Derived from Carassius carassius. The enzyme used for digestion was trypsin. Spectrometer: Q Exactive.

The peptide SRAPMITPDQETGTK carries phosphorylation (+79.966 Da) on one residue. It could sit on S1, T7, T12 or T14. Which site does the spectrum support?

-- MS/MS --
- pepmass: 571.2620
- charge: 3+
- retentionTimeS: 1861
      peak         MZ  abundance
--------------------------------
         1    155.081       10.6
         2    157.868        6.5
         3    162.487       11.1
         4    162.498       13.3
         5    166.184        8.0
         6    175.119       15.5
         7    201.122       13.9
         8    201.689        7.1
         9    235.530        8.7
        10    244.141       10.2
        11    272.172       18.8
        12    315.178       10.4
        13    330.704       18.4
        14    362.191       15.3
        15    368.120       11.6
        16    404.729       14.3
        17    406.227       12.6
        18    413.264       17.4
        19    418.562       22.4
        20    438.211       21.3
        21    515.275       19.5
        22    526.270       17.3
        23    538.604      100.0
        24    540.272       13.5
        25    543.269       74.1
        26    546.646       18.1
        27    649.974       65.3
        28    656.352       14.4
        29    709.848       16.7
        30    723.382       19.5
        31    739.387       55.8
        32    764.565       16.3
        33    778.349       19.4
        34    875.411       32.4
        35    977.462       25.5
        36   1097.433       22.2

T7 is the modified position, so the peptide reads SRAPMIT[Phospho]PDQETGTK. T7 accounts for y_8^2 at 438.211, y_7 at 778.349 and y_8 at 875.411, which T12 cannot do. The observation of b_3 at 315.178, b_5 at 543.269 and b_6 at 656.352 is consistent with T7 and inconsistent with S1. y_8^2 at 438.211, y_7 at 778.349 and y_8 at 875.411: consistent with T7, not with T14.

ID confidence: near certain
Peak identities: 244.14 is b_2; 315.18 is b_3; 406.23 is y_4; 438.21 is y_8^2; 515.28 is a_5; 538.60 is prec-H3PO4^3; 540.27 is b_10-H3PO4^2; 543.27 is b_5; 656.35 is b_6; 739.39 is b_7-H3PO4; 778.35 is y_7; 875.41 is y_8